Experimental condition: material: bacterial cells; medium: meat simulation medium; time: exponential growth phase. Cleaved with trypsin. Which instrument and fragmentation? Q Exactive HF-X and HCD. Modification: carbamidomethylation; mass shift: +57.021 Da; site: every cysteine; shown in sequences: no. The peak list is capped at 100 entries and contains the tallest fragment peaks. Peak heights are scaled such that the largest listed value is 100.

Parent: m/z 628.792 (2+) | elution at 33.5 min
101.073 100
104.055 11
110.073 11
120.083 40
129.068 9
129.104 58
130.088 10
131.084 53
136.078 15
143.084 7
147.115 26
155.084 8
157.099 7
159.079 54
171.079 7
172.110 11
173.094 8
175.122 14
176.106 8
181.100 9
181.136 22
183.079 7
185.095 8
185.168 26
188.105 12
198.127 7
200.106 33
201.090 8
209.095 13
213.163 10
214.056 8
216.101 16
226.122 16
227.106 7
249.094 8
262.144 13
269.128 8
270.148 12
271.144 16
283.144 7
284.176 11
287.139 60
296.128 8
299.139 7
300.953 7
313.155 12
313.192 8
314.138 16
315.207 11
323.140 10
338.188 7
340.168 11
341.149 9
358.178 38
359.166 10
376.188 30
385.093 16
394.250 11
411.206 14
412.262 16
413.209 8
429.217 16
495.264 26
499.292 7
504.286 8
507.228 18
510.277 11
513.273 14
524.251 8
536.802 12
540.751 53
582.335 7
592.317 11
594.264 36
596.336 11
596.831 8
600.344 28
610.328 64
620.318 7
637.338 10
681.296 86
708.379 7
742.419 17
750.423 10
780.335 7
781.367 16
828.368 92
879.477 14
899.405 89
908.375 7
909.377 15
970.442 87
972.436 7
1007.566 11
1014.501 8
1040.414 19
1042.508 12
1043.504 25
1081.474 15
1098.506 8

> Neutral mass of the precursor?
Evaluating 2 × (m/z − 1.00728) gives 1255.569 Da.

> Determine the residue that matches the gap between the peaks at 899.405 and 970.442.
Gap: 71.037 | Match: alanine (A) | Residue mass: 71.037

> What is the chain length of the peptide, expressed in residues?
Residue count: 12.

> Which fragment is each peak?
101.073 Imm-Q, 104.055 Imm-M, 120.083 Imm-F, 129.104 y1-H2O, 130.088 y1-NH3, 131.084 a2, 143.084 int(AA), 147.115 y1, 159.079 b2, 172.110 int(AQ-CO), 200.106 int(AQ), 262.144 y2, 269.128 b3-H2O, 271.144 int(AQA), 287.139 b3, 340.168 b4-H2O, 341.149 y6²⁺, 358.178 b4, 376.188 y3, 411.206 b5-H2O, 429.217 b5, 507.228 y4, 540.751 y10-H2O²⁺, 594.264 y5, 681.296 y6, 828.368 y7, 899.405 y8, 970.442 y9, 1081.474 y10-NH3, 1098.506 y10

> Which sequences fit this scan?
SAQAAFSSMNDK
Confidence: confident, 99%
Runners-up: none

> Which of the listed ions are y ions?
y1, y2, y3, y4, y5, y6, y7, y8, y9 and y10.

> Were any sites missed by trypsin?
Missed sites: 0.

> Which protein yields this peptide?
Multidrug ABC transporter permease/ATP-binding protein (CKN69_09325, A0A2R7ZZQ7, Carnobacterium divergens), residues 188 to 199; it is shared, with other genes numbering 1.